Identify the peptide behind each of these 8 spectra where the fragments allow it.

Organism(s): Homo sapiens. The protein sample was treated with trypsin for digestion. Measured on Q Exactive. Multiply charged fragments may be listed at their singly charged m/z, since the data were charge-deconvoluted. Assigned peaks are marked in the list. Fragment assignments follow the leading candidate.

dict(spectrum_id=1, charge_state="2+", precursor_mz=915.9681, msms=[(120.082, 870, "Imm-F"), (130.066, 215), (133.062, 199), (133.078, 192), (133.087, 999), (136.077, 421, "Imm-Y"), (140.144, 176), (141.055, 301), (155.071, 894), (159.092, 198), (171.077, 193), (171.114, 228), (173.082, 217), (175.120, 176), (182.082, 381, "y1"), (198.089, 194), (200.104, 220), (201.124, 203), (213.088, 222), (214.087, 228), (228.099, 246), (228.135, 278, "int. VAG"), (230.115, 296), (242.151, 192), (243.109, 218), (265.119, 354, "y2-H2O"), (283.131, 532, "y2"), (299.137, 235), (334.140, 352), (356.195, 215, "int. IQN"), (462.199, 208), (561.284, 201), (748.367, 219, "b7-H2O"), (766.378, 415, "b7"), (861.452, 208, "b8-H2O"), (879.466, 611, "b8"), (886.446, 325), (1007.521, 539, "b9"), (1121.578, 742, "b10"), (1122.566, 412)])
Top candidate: FPLGSYTIQNIVAGSTY [fairly confident]

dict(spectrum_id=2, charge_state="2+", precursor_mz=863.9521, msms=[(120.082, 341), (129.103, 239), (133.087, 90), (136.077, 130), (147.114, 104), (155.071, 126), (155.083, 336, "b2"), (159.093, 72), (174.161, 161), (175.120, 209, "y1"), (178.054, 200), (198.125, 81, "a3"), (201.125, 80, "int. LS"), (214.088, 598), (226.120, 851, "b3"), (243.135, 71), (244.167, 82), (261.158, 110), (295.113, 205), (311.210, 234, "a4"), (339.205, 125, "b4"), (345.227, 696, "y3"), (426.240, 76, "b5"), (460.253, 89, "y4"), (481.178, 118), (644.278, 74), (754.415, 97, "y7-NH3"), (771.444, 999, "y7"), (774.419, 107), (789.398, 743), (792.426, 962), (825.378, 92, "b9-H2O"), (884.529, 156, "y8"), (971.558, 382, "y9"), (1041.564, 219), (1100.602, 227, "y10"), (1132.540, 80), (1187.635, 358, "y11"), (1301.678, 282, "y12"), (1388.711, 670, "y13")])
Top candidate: PGALSNSESIPTIDGLR [confident]

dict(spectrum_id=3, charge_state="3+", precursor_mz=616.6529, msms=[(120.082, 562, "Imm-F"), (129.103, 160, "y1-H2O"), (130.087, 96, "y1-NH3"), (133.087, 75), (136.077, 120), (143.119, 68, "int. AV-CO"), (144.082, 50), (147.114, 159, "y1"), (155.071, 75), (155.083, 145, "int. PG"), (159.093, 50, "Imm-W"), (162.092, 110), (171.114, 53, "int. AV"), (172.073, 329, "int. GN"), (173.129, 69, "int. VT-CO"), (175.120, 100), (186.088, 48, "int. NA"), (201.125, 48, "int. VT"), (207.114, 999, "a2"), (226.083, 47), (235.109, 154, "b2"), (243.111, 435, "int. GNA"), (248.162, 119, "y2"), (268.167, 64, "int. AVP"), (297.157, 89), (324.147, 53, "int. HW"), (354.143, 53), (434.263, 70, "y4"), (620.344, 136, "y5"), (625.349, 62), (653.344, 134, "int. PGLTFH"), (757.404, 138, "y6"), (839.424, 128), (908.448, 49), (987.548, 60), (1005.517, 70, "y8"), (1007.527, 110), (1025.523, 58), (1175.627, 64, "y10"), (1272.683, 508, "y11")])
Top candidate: SFGNAVPGLTFHWSVTK [confident]

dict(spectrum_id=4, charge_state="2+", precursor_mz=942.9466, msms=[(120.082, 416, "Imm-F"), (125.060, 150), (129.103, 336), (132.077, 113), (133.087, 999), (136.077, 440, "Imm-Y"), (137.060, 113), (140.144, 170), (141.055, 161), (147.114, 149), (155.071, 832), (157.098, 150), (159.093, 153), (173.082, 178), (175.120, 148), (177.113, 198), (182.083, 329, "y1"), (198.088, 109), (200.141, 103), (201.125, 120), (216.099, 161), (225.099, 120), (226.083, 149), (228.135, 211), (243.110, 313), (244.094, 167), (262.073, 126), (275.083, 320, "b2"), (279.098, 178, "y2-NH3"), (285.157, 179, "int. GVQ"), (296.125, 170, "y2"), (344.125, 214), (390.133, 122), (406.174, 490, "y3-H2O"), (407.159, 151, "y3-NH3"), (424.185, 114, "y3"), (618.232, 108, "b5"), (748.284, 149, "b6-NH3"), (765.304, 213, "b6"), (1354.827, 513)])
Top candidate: NC(+57.02)TQNFLSQVLGVQNY [fairly confident]

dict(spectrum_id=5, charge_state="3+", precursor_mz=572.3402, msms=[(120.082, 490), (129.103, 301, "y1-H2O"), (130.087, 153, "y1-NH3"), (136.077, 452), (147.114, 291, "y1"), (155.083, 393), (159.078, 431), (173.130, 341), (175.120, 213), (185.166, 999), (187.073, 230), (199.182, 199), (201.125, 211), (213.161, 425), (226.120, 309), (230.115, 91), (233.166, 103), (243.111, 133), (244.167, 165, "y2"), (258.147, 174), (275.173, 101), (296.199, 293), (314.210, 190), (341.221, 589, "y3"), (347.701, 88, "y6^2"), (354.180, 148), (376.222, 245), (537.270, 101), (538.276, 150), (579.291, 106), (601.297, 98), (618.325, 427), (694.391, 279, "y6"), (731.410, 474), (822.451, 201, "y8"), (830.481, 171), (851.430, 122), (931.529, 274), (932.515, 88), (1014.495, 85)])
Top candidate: LQTARLLPGAPQQPPK [leaning]

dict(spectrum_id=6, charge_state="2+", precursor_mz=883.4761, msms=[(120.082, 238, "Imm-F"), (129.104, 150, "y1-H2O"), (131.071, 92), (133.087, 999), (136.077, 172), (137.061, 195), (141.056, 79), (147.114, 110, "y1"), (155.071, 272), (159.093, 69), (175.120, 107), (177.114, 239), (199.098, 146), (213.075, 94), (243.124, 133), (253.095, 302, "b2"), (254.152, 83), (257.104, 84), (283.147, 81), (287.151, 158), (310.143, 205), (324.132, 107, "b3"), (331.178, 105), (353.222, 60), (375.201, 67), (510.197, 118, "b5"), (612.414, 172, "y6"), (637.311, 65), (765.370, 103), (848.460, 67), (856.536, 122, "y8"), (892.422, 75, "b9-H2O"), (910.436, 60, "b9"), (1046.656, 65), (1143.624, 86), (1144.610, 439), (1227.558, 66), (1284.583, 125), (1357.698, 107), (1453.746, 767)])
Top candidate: DHAGEISSLPFPGVVLK [fairly confident]

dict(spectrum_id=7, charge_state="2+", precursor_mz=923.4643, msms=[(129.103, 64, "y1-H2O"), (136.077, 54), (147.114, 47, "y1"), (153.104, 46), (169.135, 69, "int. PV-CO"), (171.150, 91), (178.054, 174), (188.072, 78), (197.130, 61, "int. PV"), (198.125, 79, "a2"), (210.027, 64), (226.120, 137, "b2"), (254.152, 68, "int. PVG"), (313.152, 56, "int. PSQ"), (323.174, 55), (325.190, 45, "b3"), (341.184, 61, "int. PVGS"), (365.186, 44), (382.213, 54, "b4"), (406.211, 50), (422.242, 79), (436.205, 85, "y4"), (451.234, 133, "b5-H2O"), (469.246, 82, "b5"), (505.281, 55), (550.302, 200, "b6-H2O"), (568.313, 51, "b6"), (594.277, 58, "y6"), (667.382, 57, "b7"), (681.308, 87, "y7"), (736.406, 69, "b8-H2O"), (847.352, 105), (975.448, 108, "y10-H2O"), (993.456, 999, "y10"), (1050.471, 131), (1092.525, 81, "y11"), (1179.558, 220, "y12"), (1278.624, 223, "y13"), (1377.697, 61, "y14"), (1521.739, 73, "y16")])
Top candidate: (+57.02)-APVGSVVSVPSQSSASSDK [leaning]

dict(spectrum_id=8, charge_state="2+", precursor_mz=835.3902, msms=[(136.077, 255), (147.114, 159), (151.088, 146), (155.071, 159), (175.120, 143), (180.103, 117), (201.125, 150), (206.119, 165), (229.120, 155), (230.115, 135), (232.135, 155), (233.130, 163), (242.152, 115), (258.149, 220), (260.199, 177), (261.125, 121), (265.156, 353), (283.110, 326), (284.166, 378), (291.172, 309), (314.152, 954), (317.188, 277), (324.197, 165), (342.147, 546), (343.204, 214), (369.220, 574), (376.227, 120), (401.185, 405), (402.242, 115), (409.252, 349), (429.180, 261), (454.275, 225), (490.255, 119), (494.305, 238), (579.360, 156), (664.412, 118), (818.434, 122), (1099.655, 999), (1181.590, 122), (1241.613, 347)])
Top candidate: not identified